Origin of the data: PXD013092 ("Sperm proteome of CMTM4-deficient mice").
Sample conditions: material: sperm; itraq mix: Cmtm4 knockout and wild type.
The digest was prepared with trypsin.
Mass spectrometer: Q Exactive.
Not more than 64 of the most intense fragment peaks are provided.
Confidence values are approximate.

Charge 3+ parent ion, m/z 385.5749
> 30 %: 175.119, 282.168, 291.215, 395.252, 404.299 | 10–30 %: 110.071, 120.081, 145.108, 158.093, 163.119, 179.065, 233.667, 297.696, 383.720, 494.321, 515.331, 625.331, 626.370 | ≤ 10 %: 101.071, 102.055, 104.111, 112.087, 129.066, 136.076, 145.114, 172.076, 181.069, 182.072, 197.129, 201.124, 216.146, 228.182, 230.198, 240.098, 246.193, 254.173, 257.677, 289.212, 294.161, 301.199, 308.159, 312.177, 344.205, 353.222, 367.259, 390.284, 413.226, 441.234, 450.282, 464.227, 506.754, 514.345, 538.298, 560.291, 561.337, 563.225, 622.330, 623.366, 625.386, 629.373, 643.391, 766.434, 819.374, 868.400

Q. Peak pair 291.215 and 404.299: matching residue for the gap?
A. The match is leucine or isoleucine (L/I): gap 113.084, residue mass 113.084.

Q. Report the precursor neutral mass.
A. Neutral mass = 3 × (m/z − 1.00728) = 1153.703 Da.

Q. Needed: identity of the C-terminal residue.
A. Lysine [K].

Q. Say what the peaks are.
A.
mz,ion
291.22,y1 +K[+144.1021]
404.30,y2 +I
282.17,b1 +[+144.1021]-H
395.25,b2 +I
494.32,b3 +V
623.37,b4 +E
514.35,y3-H2O
515.33,y3-NH3
643.39,y4-H2O
254.17,a1
367.26,a2
101.07,Imm-Q
102.06,Imm-E
110.07,Imm-H
145.11,whole tag

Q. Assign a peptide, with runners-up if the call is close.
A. [+144.1021]-HIVEQIK[+144.1021]
Match probability: 0.99

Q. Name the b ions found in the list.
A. b1, b2, b3 and b4.

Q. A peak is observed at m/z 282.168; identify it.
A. mz=282.168; ion=b1; description=the first residue (H), charge 1+

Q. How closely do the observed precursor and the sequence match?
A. Computed m/z 385.5760, giving -2.9 ppm error.